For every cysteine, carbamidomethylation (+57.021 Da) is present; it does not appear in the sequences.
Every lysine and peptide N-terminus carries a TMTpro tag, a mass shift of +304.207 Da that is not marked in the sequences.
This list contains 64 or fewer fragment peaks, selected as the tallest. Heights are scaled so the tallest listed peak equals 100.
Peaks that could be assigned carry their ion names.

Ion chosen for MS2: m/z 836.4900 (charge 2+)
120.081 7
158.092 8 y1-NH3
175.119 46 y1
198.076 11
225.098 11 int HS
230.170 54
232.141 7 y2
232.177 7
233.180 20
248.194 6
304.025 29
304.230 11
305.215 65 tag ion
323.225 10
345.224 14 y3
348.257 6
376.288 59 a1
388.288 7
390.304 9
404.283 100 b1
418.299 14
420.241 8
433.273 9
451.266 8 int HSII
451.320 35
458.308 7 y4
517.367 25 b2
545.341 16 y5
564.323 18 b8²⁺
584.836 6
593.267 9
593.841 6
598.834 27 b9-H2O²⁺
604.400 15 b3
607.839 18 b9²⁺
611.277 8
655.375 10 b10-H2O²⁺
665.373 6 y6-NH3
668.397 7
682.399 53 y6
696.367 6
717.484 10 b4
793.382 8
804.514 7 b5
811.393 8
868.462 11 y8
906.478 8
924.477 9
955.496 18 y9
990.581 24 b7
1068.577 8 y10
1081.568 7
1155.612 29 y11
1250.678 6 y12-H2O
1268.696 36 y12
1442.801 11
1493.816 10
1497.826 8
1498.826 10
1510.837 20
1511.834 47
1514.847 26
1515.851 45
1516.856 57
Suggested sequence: VISLSGEHSIIGR
Confidence: firm, 99%
Formula: C67[13C]7H127N19[15N]2O22
Backbone bonds with an ion: 11 of 12
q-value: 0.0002
Measured neutral mass: 1670.965 Da
Residues the ladder does not order: G6-E7

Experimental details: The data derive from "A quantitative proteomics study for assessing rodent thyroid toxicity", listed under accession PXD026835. Organism(s): Rattus norvegicus. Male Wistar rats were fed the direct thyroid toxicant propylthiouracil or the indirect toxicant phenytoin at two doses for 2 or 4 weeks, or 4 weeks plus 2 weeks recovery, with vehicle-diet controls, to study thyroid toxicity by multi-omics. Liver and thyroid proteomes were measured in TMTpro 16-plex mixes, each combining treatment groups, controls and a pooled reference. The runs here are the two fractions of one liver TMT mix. Sample details: strain: Wistar (RjHan:WI), male; material: liver; fraction: 1. Cleavage enzyme: trypsin. Data were collected with HCD fragmentation on Q Exactive HF.